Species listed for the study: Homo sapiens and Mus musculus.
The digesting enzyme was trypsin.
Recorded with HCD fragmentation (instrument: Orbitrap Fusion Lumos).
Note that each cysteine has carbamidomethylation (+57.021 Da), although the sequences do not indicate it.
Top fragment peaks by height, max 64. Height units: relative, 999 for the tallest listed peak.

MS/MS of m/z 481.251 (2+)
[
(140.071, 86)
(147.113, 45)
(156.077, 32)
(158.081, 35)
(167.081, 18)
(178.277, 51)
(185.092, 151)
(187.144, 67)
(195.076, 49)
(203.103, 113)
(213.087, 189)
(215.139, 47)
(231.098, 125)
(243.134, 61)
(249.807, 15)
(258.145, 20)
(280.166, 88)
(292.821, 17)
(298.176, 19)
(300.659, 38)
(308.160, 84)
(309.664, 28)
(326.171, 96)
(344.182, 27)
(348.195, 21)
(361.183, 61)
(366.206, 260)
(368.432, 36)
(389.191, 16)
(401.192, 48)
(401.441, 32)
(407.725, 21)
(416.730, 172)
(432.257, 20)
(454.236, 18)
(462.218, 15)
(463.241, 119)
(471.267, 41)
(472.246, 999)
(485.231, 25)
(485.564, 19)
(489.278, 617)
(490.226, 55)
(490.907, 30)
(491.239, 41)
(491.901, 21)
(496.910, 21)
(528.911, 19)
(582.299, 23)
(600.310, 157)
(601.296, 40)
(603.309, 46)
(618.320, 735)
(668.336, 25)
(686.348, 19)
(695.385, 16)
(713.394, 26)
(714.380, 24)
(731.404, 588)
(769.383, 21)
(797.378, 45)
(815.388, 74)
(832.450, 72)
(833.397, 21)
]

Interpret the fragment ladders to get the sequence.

The precursor's neutral mass is 960.487 Da, given m/z 481.251 and charge 2+.

y ions in order from the C-terminus, measured from water plus a proton (19.018):
y1 147.113: +128.095 = K
y3 432.257: +285.144 = possibly E + R, or V + W
y4 489.278: +57.021 = G
y5 618.320: +129.042 = E
y6 731.404: +113.084 = L/I
y7 832.450: +101.046 = T
Last y ion to whole peptide (MH+): 129.04 = E

b-ion ladder, read starting at the N-terminus, from a single proton (1.007):
b2 231.098: +230.091 = possibly E + T, or M + V
b3 344.182: +113.084 = L/I
b(n) 686.348: +342.166 = possibly R + W
b(n) 815.388: +129.040 = E
(MH+ - H2O) less the final b ion: 128.10 = K

From b 686.348, y 432.257 and the neutral mass: 156.10 = R

Match = ETLEGREK, mass (calc.) = 960.488 Da. Telling L from I takes more than these masses.

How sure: 0.99
Peaks accounted for: 147.113 (y1+) | 187.144 (internal TL-CO) | 203.103 (a2+) | 213.087 (b2-H2O+) | 215.139 (internal TL) | 231.098 (b2+) | 243.134 (internal LE) | 258.145 (y2-H2O+) | 300.659 (y5-H2O++) | 309.664 (y5++) | 326.171 (b3-H2O+) | 344.182 (b3+) | 366.206 (y6++) | 407.725 (y7-H2O++) | 416.730 (y7++) | 432.257 (y3+) | 471.267 (y4-H2O+) | 472.246 (precursor-H2O++) | 489.278 (y4+) | 600.310 (y5-H2O+) | 601.296 (y5-NH3+) | 618.320 (y5+) | 668.336 (b6-H2O+) | 686.348 (b6+) | 713.394 (y6-H2O+) | 714.380 (y6-NH3+) | 731.404 (y6+) | 797.378 (b7-H2O+) | 815.388 (b7+) | 832.450 (y7+)